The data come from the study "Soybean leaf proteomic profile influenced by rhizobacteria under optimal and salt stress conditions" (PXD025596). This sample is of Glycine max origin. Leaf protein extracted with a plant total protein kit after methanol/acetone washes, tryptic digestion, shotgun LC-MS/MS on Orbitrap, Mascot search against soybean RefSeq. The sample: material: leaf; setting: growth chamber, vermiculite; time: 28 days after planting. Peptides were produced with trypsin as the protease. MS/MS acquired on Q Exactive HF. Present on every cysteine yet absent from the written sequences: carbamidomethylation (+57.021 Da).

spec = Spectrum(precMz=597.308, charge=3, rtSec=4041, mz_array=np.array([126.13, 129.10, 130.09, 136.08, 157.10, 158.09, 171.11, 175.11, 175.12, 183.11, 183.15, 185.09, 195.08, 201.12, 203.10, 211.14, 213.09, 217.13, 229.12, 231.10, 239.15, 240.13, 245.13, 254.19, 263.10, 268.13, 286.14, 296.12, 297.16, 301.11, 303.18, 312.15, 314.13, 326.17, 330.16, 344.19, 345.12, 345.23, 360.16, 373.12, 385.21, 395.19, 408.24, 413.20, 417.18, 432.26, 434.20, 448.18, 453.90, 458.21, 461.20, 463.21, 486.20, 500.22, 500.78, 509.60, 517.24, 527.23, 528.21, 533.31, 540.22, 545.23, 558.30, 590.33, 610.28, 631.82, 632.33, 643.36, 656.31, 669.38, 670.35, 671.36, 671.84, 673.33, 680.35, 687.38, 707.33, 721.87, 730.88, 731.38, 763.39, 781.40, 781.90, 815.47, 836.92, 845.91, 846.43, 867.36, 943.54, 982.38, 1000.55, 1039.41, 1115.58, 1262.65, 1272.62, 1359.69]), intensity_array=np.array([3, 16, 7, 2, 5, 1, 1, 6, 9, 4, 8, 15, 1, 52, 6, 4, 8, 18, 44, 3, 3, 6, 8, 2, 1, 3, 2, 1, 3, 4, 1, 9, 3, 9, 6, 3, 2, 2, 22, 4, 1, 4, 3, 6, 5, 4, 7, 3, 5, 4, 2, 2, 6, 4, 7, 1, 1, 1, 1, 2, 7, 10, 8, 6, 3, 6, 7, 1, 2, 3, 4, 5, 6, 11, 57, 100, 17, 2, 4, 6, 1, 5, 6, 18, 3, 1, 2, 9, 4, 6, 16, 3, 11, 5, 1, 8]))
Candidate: VETTPFDGQKPGTSGLR (prob. 99%)
Modifications: none | Chemical formula: C77H124N22O27 | Calculated monoisotopic mass: 1788.9006 Da | Backbone bonds with an ion: 15 of 16 | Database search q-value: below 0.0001 | Precursor neutral mass: 1788.902 Da
Fragment ions:
158.09,y1-NH3
171.11,int(GL)
175.11,int(TT-CO)
175.12,y1
185.09,int(TT-H2O)
201.12,a2
203.10,int(TT)
213.09,int(ET-H2O)
217.13,int(PF-CO)
229.12,b2
231.10,int(ET)
245.13,int(PF)
263.10,int(FD)
301.11,int(DGQ)
312.15,b3-H2O
330.16,b3
344.19,y7 2+
345.23,y3
360.16,int(PFD)
408.24,y8 2+
413.20,b4-H2O
417.18,int(PFDG)
432.26,y4
448.18,int(FDGQ)
461.20,int(TPFD)
500.78,y10 2+
533.31,y5
545.23,int(PFDGQ)
558.30,y11 2+
590.33,y6
631.82,y12 2+
632.33,y12 2+ isotope
670.35,y7-NH3
671.36,y13-H2O 2+
671.84,y13-NH3 2+
673.33,int(PFDGQK)
680.35,y13 2+
687.38,y7
721.87,y14-H2O 2+
730.88,y14 2+
731.38,y14 2+ isotope
781.40,y15 2+
781.90,y15 2+ isotope
815.47,y8
836.92,y16-H2O 2+
845.91,y16 2+
943.54,y9
1000.55,y10
1115.58,y11
1262.65,y12
1359.69,y13